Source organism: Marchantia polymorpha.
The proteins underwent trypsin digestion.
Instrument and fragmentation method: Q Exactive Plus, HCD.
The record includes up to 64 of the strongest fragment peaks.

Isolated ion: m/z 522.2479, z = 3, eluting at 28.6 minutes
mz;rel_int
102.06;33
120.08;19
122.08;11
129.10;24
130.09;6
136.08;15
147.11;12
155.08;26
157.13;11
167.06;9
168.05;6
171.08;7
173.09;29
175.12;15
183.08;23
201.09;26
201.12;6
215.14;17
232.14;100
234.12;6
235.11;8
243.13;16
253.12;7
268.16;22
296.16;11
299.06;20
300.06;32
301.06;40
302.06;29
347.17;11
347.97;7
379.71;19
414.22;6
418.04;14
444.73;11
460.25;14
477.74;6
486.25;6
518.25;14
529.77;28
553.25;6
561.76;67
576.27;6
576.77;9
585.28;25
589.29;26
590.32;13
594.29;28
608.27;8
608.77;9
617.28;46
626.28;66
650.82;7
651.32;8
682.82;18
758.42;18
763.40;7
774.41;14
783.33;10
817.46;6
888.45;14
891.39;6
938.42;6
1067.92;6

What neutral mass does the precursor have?
M = (m/z − 1.00728) × 3 = 1563.722 Da.

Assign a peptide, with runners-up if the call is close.
- EAIESM[+15.9949]NGKELDGR | 99%

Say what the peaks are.
y1	175.12
y2	232.14
y3	347.17
y4	460.25
y5	589.29
y7	774.41
y8	888.45
y8^2+	444.73
y9^2+	518.25
y10^2+	561.76
y11^2+	626.28
y12^2+	682.82
b2	201.09
y9-CH4SO^2+	486.25
y10-CH4SO^2+	529.77
y11-CH4SO^2+	594.29
y11-H2O^2+	617.28
b2-H2O	183.08
b3-H2O	296.16
a1	102.06
a2	173.09
int(IE-CO)	215.14
int(IE)	243.13

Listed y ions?
y1, y2, y3, y4, y5, y7, y8, y9, y10, y11 and y12.

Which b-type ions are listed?
b2.

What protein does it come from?
RRM domain-containing protein (AXG93_3562s1000, A0A176WRZ2), residues 102 to 115 (not unique: other genes encoding it, 2).